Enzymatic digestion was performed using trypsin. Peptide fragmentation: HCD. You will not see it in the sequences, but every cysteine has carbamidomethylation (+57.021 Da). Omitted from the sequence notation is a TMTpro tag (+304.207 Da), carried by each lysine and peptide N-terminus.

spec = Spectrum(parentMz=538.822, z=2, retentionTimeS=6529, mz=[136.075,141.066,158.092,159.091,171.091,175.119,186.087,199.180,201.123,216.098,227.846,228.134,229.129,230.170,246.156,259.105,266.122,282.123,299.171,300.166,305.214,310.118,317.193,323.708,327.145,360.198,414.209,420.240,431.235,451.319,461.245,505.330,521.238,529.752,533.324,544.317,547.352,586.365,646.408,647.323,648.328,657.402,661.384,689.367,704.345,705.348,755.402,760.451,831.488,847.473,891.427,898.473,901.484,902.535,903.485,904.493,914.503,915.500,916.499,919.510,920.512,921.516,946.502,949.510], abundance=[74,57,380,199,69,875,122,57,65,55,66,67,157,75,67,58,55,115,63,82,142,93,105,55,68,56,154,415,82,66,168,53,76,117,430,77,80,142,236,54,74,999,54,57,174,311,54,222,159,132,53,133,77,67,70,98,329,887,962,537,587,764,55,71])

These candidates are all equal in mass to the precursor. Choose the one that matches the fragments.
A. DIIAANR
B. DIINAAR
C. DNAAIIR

It is B, DIINAAR. Matches among the b and y ions: 9 for A, 11 for B and 4 for C.

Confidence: 99%
Fragment ions: 175.12 (y1) | 246.16 (y2) | 317.19 (y3) | 431.24 (y4) | 544.32 (y5) | 657.40 (y6) | 420.24 (b1) | 533.32 (b2) | 646.41 (b3) | 760.45 (b4) | 831.49 (b5) | 158.09 (y1-NH3) | 229.13 (y2-NH3) | 300.17 (y3-NH3) | 414.21 (y4-NH3) | 505.33 (a2) | 299.17 (internal INA) | 305.21 (tag ion)